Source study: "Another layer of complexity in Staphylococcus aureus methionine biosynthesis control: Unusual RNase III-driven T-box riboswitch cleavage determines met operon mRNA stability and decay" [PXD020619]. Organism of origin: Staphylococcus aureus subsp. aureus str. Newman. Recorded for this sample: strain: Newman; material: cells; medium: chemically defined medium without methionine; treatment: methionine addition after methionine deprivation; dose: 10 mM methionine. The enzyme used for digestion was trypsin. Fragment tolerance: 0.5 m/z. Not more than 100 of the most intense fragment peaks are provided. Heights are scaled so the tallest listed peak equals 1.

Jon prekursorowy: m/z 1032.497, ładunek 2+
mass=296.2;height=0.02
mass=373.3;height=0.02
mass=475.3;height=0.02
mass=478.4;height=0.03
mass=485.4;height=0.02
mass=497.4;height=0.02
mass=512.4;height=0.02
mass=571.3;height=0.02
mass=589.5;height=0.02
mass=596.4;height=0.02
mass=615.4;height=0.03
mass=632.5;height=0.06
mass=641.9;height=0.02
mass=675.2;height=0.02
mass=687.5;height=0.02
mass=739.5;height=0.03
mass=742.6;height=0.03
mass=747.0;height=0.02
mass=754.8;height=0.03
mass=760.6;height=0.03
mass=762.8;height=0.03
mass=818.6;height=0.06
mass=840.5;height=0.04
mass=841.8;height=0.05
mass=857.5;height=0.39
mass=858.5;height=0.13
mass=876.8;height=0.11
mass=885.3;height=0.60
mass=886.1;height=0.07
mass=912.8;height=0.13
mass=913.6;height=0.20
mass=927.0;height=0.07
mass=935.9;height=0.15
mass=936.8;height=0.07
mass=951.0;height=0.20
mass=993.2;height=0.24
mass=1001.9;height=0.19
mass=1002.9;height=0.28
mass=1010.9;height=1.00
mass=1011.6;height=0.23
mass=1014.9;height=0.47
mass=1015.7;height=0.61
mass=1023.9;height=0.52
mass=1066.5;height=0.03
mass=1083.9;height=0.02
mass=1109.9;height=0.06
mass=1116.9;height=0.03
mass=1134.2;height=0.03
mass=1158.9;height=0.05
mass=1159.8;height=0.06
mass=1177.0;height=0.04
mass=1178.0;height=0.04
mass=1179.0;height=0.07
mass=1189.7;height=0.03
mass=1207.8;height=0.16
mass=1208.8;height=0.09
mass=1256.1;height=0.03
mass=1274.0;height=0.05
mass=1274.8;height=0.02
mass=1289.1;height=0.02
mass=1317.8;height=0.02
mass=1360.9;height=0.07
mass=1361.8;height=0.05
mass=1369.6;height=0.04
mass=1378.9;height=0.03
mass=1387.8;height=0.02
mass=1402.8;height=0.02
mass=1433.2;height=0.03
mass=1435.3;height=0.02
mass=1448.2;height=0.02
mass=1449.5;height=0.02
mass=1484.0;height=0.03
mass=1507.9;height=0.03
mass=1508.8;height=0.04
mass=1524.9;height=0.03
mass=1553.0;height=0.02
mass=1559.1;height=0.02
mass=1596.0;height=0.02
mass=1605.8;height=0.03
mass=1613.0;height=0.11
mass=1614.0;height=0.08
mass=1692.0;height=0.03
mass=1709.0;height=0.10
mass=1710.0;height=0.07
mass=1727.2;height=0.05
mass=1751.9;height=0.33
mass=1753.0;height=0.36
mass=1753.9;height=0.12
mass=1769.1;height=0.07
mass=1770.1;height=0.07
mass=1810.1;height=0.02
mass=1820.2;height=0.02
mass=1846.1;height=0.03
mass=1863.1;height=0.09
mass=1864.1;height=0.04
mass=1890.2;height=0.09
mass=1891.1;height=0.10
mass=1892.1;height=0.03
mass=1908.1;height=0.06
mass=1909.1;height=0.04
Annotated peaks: b2 296.2 | y3 485.4 | y4 632.5 | b5 687.5 | y5-18 742.6 | y5 760.6 | y6-17 840.5 | y6 857.5 | y6 M+1 858.5 | y13(2+) 885.3 | y14(2+) 935.9 | prec-18(2+) 1023.9 | y8-17 1159.8 | b9-18 1189.7 | b9 1207.8 | b9 M+1 1208.8 | y10-17 1360.9 | y10-17 M+1 1361.8 | y11-17 1507.9 | y11 1524.9 | y13-17 1751.9 | y13-17 M+1 1753.0 | y13 1769.1 | y13 M+1 1770.1 | b14 1890.2 | b14 M+1 1891.1
Proposed sequence: (cam)-HTPFFSNYRPQFYFR
Assignment confidence: fair
Not ruled out: H(cam)TPFFSNYRPQFYFR - speculative
Species: Staphylococcus aureus; Neutral mass: 2062.979 Da